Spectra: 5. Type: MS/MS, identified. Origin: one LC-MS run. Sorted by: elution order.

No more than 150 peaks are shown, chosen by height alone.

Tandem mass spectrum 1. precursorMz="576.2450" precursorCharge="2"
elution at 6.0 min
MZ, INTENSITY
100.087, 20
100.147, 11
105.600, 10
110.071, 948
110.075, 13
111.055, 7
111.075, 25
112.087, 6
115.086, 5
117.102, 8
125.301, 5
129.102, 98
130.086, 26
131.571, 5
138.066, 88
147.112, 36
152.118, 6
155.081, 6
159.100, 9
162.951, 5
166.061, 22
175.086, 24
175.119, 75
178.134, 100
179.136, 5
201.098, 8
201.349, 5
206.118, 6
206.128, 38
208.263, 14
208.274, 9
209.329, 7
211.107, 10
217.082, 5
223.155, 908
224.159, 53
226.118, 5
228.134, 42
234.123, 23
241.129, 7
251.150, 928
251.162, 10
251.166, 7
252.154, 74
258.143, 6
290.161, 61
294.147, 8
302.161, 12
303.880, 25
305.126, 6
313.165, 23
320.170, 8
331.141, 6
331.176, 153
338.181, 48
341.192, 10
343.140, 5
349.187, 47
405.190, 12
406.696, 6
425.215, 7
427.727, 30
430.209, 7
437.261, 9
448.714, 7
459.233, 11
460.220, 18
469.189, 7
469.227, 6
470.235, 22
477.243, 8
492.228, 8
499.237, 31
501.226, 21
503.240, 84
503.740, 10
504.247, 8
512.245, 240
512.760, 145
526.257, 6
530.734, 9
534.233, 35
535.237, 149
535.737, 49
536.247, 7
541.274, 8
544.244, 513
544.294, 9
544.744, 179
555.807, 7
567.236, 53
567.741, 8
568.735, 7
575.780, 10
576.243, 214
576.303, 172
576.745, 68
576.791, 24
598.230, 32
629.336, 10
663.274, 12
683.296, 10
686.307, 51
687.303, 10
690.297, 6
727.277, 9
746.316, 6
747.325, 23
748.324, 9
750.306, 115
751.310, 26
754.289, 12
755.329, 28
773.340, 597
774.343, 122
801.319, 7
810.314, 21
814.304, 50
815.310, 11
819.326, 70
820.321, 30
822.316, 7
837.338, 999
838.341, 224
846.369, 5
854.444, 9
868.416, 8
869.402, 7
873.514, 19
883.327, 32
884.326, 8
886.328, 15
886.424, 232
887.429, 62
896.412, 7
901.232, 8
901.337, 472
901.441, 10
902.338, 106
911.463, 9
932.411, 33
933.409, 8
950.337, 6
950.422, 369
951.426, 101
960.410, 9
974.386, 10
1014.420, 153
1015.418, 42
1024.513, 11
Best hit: HLSSEEM[Oxidation]M[Oxidation]R, 99%
Fragment ions: 837.338 [y(7)-CH4SO] | 110.071 [imm. H] | 251.150 [b(2)] | 223.155 [a(2)] | 544.244 [prec-CH4SO++] | 901.337 [y(7)] | 950.422 [y(8)-CH4SO] | 838.341 [y(7)-CH4SO M+1] | 576.243 [prec++] | 544.744 [prec-CH4SO++ M+1] | 1014.420 [y(8)] | 750.306 [y(6)-CH4SO] | 902.338 [y(7) M+1] | 951.426 [y(8)-CH4SO M+1] | 175.119 [y(1)] | 252.154 [b(2) M+1] | 576.745 [prec++ M+1] | 224.159 [a(2) M+1] | 567.236 [prec-H2O++] | 814.304 [y(6)] | 338.181 [b(3)] | 1015.418 [y(8) M+1] | 534.233 [y(4)-CH4SO] | 883.327 [y(7)-H2O] | 598.230 [y(4)] | 751.310 [y(6)-CH4SO M+1] | 111.075 [imm. H M+1] | 405.190 [y(3)-CH4SO] | 663.274 [y(5)-CH4SO] | 815.310 [y(6) M+1] | 683.296 [b(6)] | 727.277 [y(5)] | 320.170 [b(3)-H2O] | 884.326 [y(7)-H2O M+1] | 567.741 [prec-H2O++ M+1] | 469.189 [y(3)] | 425.215 [b(4)] | 112.087 [imm. R-NH3] | 305.126 [y(2)-NH3] | 217.082 [int. SE]

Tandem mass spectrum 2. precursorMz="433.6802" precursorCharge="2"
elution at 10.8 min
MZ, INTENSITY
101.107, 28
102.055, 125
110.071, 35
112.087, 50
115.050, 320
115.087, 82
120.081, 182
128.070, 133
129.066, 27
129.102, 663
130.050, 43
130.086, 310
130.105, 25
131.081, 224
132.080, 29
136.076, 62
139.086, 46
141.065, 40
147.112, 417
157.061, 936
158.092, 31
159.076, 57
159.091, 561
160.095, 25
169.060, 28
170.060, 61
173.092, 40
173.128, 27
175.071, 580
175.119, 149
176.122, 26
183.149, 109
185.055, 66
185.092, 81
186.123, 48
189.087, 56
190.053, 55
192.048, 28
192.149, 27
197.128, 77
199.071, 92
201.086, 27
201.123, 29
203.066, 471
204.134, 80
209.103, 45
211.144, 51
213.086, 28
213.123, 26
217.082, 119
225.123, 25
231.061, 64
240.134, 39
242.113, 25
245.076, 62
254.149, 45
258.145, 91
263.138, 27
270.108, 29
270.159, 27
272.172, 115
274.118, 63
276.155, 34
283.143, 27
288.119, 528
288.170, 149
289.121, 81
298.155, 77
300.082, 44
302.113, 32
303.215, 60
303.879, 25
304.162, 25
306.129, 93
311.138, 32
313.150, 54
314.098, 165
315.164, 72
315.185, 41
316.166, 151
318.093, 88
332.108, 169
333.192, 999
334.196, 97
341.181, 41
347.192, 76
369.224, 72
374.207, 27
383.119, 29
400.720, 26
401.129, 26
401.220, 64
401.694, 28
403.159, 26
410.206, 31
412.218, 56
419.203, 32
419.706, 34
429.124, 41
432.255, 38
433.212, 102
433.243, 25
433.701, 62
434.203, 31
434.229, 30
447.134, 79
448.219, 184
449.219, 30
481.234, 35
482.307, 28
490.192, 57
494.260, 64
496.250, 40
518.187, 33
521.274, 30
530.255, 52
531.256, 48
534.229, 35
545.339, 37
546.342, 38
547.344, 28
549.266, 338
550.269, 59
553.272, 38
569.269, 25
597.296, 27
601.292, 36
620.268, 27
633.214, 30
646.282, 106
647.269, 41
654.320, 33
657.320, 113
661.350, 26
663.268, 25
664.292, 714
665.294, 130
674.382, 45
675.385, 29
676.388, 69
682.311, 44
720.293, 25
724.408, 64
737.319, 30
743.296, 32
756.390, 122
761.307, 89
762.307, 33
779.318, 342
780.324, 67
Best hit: SDDTDWK, 99%
Fragment ions: 333.192 [y(2)] | 664.292 [y(5)] | 129.102 [y(1)-H2O] | 175.071 [a(2)] | 159.091 [imm. W] | 203.066 [b(2)] | 147.112 [y(1)] | 779.318 [y(6)] | 549.266 [y(4)] | 130.086 [y(1)-NH3] | 448.219 [y(3)] | 332.108 [int. DDT] | 314.098 [int. DDT-H2O] | 316.166 [y(2)-NH3] | 665.294 [y(5) M+1] | 217.082 [int. DT] | 646.282 [y(5)-H2O] | 334.196 [y(2) M+1] | 199.071 [int. DT-H2O] | 761.307 [y(6)-H2O] | 318.093 [b(3)] | 447.134 [int. DDTD] | 780.324 [y(6) M+1] | 185.055 [b(2)-H2O] | 231.061 [int. DD] | 274.118 [int. DW-CO] | 550.269 [y(4) M+1] | 189.087 [int. DT-CO] | 531.256 [y(4)-H2O] | 300.082 [b(3)-H2O] | 647.269 [y(5)-NH3] | 518.187 [int. DTDW] | 762.307 [y(6)-H2O M+1] | 302.113 [int. DW] | 449.219 [y(3) M+1] | 101.107 [imm. K] | 401.129 [b(4)-H2O] | 403.159 [int. TDW] | 160.095 [imm. W M+1] | 130.105 [y(1)-H2O M+1]

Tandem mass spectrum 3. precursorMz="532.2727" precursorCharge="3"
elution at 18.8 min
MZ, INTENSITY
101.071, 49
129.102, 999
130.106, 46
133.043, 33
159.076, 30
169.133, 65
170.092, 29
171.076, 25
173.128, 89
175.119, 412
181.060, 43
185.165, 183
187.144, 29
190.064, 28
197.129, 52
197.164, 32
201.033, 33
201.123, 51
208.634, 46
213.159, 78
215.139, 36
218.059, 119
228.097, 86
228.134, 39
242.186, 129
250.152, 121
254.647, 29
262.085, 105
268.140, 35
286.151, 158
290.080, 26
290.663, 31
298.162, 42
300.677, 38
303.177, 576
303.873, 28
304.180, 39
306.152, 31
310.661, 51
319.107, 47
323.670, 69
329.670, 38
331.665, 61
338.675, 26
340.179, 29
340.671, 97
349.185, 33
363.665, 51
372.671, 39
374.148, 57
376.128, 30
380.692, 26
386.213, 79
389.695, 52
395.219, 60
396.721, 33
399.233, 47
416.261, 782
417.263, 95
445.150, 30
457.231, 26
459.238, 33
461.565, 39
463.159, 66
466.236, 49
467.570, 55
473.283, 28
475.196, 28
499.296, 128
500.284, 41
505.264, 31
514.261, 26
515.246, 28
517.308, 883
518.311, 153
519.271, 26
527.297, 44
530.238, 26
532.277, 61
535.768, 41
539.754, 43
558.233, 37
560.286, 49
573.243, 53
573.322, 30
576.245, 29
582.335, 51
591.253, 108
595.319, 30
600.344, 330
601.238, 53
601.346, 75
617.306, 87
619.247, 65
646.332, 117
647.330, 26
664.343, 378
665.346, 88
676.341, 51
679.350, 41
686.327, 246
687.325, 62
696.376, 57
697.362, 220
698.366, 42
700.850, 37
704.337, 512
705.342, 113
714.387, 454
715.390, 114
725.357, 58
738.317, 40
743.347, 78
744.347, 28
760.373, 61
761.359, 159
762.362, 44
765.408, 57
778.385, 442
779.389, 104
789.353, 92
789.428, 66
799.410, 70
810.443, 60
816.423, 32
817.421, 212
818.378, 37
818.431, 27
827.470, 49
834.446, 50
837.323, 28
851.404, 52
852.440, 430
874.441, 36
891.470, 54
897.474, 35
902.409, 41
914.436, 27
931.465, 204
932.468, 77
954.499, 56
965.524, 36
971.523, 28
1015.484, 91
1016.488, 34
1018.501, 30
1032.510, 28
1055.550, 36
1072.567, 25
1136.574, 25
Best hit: IKGC[Carbamidomethyl]TGSLNM[Oxidation]TLQR, 95%
Fragment ions: 517.308 [y(4)] | 416.261 [y(3)] | 303.177 [y(2)] | 704.337 [b(7)] | 714.387 [y(6)-CH4SO] | 778.385 [y(6)] | 175.119 [y(1)] | 664.343 [y(5)] | 600.344 [y(5)-CH4SO] | 686.327 [b(7)-H2O] | 817.421 [b(8)] | 931.465 [b(9)] | 761.359 [y(6)-NH3] | 286.151 [y(2)-NH3] | 518.311 [y(4) M+1] | 242.186 [b(2)] | 499.296 [y(4)-H2O] | 250.152 [y(4)-H2O++] | 218.059 [int. GC[Carbamidomethyl]] | 646.332 [y(5)-H2O] | 715.390 [y(6)-CH4SO M+1] | 705.342 [b(7) M+1] | 262.085 [int. C[Carbamidomethyl]T] | 779.389 [y(6) M+1] | 417.263 [y(3) M+1] | 173.128 [int. SL-CO] | 665.346 [y(5) M+1] | 617.306 [b(6)] | 932.468 [b(9) M+1] | 601.346 [y(5)-CH4SO M+1] | 799.410 [b(8)-H2O] | 323.670 [y(5)-H2O++] | 789.428 [a(8)] | 687.325 [b(7)-H2O M+1] | 760.373 [y(6)-H2O] | 891.470 [y(7)] | 197.129 [int. TL-H2O] | 389.695 [y(6)++] | 201.123 [int. SL] | 676.341 [a(7)] | 560.286 [b(5)] | 101.071 [imm. Q] | 466.236 [b(9)++] | 827.470 [y(7)-CH4SO] | 319.107 [int. GC[Carbamidomethyl]T] | 399.233 [y(3)-NH3] | 208.634 [y(3)++] | 762.362 [y(6)-NH3 M+1] | 539.754 [b(10)++] | 500.284 [y(4)-NH3] | 228.134 [int. LN] | 304.180 [y(2) M+1] | 215.139 [int. TL] | 874.441 [y(7)-NH3] | 459.238 [b(4)] | 133.043 [imm. C(cam)] | 376.128 [int. GC[Carbamidomethyl]TG] | 159.076 [int. TG] | 1018.501 [y(9)-NH3] | 187.144 [int. TL-CO] | 971.523 [y(9)-CH4SO] | 190.064 [int. GC[Carbamidomethyl]-CO] | 818.431 [b(8) M+1] | 914.436 [b(9)-NH3] | 647.330 [y(5)-H2O M+1] | 457.231 [b(9)-H2O++] | 380.692 [y(6)-H2O++] | 1136.574 [y(10)] | 1072.567 [y(10)-CH4SO]

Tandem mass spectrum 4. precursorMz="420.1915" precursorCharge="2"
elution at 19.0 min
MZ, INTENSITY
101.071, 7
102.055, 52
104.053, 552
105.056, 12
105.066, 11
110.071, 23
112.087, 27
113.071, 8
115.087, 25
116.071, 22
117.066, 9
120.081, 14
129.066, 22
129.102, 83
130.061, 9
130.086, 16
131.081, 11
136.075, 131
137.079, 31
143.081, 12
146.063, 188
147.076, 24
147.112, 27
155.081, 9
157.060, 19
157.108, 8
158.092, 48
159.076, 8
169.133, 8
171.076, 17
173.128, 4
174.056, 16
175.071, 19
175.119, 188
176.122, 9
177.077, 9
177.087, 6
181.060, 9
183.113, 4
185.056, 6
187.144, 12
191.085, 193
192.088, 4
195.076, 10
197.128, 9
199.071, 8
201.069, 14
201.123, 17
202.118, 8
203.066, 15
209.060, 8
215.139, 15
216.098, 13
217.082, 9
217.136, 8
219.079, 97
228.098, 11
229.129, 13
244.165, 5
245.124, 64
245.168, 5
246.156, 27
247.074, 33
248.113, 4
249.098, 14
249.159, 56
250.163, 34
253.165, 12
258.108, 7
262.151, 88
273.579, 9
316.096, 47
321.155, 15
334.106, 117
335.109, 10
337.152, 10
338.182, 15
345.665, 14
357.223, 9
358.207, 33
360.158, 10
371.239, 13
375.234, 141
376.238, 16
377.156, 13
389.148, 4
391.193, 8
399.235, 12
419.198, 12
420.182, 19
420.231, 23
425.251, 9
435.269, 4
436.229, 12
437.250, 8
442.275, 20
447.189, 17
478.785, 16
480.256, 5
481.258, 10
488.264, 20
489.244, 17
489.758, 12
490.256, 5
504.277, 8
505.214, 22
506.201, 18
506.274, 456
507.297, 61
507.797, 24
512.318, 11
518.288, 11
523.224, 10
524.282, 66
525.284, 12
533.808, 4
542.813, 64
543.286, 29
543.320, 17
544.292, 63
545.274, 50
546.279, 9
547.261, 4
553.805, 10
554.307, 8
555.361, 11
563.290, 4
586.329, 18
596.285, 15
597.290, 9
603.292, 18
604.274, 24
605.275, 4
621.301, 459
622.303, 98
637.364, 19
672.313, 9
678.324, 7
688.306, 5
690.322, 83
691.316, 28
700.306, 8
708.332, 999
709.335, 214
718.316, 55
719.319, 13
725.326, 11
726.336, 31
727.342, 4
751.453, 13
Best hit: MSDMLSR, 99%
Fragment ions: 708.332 [y(6)] | 104.053 [imm. M] | 621.301 [y(5)] | 506.274 [y(4)] | 709.335 [y(6) M+1] | 191.085 [a(2)] | 175.119 [y(1)] | 375.234 [y(3)] | 334.106 [b(3)] | 622.303 [y(5) M+1] | 219.079 [b(2)] | 262.151 [y(2)] | 690.322 [y(6)-H2O] | 245.124 [y(2)-NH3] | 158.092 [y(1)-NH3] | 316.096 [b(3)-H2O] | 247.074 [int. DM] | 358.207 [y(3)-NH3] | 112.087 [imm. R-NH3] | 604.274 [y(5)-NH3] | 488.264 [y(4)-H2O] | 175.071 [int. SD-CO] | 603.292 [y(5)-H2O] | 447.189 [int. SDML] | 201.123 [int. LS] | 489.244 [y(4)-NH3] | 376.238 [y(3) M+1] | 203.066 [int. SD] | 201.069 [b(2)-H2O] | 345.665 [y(6)-H2O++] | 105.056 [imm. M M+1] | 360.158 [int. DML] | 335.109 [b(3) M+1] | 176.122 [y(1) M+1] | 357.223 [y(3)-H2O] | 157.108 [y(1)-H2O] | 185.056 [int. SD-H2O] | 192.088 [a(2) M+1] | 173.128 [int. LS-CO] | 183.113 [int. LS-H2O] | 605.275 [y(5)-NH3 M+1]

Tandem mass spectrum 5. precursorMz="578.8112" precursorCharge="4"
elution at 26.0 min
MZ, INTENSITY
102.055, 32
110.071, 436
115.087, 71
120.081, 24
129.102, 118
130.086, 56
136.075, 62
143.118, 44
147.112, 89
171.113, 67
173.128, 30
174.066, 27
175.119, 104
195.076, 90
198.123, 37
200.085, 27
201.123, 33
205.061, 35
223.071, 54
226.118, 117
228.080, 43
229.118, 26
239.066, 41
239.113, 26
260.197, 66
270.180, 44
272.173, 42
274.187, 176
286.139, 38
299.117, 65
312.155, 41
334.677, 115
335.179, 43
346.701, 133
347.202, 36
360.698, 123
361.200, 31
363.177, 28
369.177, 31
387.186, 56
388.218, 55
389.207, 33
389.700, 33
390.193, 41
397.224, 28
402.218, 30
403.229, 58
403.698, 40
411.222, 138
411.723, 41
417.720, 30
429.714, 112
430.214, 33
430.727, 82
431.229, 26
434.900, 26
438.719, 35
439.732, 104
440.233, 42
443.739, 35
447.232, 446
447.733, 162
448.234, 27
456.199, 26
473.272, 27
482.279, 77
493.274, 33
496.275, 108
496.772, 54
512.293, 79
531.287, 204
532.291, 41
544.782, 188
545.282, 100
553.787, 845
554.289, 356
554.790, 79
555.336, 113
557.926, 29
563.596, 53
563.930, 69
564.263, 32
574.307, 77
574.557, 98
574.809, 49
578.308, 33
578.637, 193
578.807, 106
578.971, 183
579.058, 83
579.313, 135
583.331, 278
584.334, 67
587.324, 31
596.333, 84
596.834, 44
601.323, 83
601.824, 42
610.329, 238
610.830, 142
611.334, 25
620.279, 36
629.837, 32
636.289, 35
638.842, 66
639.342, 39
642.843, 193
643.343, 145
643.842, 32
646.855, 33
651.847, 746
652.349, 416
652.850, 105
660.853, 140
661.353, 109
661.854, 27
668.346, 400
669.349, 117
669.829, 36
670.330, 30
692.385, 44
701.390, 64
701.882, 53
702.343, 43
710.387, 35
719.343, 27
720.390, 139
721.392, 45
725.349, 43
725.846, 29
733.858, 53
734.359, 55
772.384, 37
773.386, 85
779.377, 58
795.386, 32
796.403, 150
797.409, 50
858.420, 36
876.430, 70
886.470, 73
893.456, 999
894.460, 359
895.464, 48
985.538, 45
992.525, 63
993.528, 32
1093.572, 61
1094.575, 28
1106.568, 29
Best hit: RLQNAHTGLDLTVPQHQEVR, 99%
Fragment ions: 893.456 [y(7)] | 553.787 [b(10)++] | 651.847 [b(12)-H2O++] | 447.232 [y(7)++] | 110.071 [imm. H] | 652.349 [b(12)-H2O++ M+1] | 668.346 [y(5)] | 894.460 [y(7) M+1] | 554.289 [b(10)++ M+1] | 583.331 [b(5)] | 610.329 [b(11)++] | 531.287 [y(4)] | 544.782 [b(10)-H2O++] | 274.187 [y(2)] | 447.733 [y(7)++ M+1] | 796.403 [y(6)] | 610.830 [b(11)++ M+1] | 660.853 [b(12)++] | 720.390 [b(6)] | 411.222 [b(7)++] | 579.313 [prec++++ M+2] | 360.698 [b(6)++] | 669.349 [y(5) M+1] | 226.118 [int. PQ] | 334.677 [y(5)++] | 555.336 [a(5)] | 661.353 [b(12)++ M+1] | 496.275 [b(9)++] | 578.807 [prec++++] | 652.850 [b(12)-H2O++ M+2] | 439.732 [b(8)++] | 175.119 [y(1)] | 545.282 [b(10)-H2O++ M+1] | 574.557 [prec-NH3++++] | 579.058 [prec++++ M+1] | 601.323 [b(11)-H2O++] | 430.727 [b(8)-H2O++] | 512.293 [b(4)] | 554.790 [b(10)++ M+2] | 574.307 [prec-H2O++++] | 876.430 [y(7)-NH3] | 584.334 [b(5) M+1] | 171.113 [int. GL] | 992.525 [y(8)] | 1093.572 [y(9)] | 403.229 [y(3)] | 779.377 [y(6)-NH3] | 387.186 [int. TGLD] | 496.772 [b(9)++ M+1] | 797.409 [y(6) M+1] | 574.809 [prec-NH3++++ M+1] | 895.464 [y(7) M+2] | 721.392 [b(6) M+1] | 143.118 [int. GL-CO] | 335.179 [y(5)++ M+1] | 440.233 [b(8)++ M+1] | 601.824 [b(11)-H2O++ M+1] | 532.291 [y(4) M+1] | 390.193 [y(6)-NH3++] | 411.723 [b(7)++ M+1] | 286.139 [int. GLD] | 198.123 [int. PQ-CO] | 620.279 [int. PQHQE] | 710.387 [b(13)++] | 438.719 [y(7)-NH3++] | 201.123 [int. TV] | 389.700 [y(6)-H2O++] | 993.528 [y(8) M+1] | 102.055 [imm. E] | 361.200 [b(6)++ M+1] | 173.128 [int. TV-CO] | 402.218 [b(7)-H2O++] | 1106.568 [b(10)] | 1094.575 [y(9) M+1] | 363.177 [int. PQH] | 719.343 [int. PQHQEV] | 448.234 [y(7)++ M+2] | 661.854 [b(12)++ M+2] | 229.118 [int. LD] | 239.113 [int. HT] | 431.229 [b(8)-H2O++ M+1] | 611.334 [b(11)++ M+2]

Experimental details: Species sampled: Homo sapiens. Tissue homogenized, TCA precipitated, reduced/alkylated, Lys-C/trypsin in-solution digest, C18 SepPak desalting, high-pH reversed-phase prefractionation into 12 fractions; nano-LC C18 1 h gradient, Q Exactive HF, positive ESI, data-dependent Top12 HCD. Recorded for this sample: material: right atrium biopsy; clinical group: mitral valve regurgitation; fraction: 4. Peptides were generated by digestion with trypsin. For these spectra the fragmentation method was HCD.